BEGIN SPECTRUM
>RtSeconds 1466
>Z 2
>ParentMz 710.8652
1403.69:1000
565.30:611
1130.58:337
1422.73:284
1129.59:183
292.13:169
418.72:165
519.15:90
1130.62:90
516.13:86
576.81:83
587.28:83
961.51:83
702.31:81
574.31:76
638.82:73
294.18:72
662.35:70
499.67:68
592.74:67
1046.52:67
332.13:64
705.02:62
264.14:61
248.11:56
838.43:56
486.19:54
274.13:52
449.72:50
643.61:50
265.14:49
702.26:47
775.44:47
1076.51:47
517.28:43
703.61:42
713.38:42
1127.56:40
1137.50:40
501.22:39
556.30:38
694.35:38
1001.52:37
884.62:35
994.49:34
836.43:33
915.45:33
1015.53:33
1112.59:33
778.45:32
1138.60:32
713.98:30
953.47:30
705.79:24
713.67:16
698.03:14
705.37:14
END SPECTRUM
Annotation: y_10++ 565.30; y_10+ 1129.59; b_2+ 292.13; y_8+ 961.51; y_2+ 294.18; y_5+ 662.35; b_8-NH3++ 449.72; y_6+ 775.44; b_10+ 1127.56; y_10-H2O++ 556.30; b_9-H2O+ 994.49; b_8+ 915.45; y_9-NH3+ 1015.53; y_10-NH3+ 1112.59
Candidates:
- QYPAGEIRPDFK | confident, 99%
Modifications: none
Precursor error: +0.8 ppm
Share of listed intensity explained: 28%
Cleavages seen: 6 of 11
Protein: Conserved hypothetical membrane protein (CCNA_03532, A0A0H3CDJ6)
Protein positions: 442-453
Protein's organism: Caulobacter vibrioides
Observed mass: 1419.716 Da
Order not shown by the fragments: Q1-Y2, P3-A4, G5-E6, P9-D10, F11-K12

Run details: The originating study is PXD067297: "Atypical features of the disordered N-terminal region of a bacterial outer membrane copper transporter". This sample is of Caulobacter vibrioides NA1000 origin. The sample: strain: NA1000; medium: PYE. The digestion used trypsin. The mass spectrometer was timsTOF Pro.